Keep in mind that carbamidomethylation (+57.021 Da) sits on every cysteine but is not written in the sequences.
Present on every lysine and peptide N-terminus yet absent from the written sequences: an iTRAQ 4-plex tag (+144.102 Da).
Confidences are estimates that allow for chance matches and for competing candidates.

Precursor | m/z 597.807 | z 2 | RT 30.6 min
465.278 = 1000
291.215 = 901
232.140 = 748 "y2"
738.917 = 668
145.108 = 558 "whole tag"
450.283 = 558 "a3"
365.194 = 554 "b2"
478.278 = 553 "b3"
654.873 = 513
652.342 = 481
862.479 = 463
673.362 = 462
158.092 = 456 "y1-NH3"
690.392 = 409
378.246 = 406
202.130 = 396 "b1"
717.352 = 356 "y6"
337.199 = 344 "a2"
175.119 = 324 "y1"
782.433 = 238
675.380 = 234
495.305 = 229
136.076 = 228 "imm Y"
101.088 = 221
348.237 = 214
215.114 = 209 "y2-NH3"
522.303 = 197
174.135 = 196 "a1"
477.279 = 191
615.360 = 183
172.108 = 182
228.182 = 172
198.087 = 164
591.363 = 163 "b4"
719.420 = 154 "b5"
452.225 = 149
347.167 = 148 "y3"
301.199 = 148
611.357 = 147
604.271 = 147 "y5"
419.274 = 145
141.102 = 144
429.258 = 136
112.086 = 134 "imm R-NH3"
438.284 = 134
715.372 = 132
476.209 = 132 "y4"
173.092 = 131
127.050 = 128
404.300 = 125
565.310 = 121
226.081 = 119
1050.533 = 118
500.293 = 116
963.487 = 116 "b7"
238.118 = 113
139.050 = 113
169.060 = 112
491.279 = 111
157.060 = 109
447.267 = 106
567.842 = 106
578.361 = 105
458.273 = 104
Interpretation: GYILQEDGR [highly likely]
Modifications: only the fixed ones; Calculated mass: 1193.6162 Da; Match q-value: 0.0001; Protein match: Fibrillin-1 (FBN1, P35555); Location: 2473-2481

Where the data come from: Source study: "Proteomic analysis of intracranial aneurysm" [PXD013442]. Sampled organism(s): Homo sapiens. Digestion: trypsin. Recorded with HCD fragmentation (instrument: LTQ Orbitrap).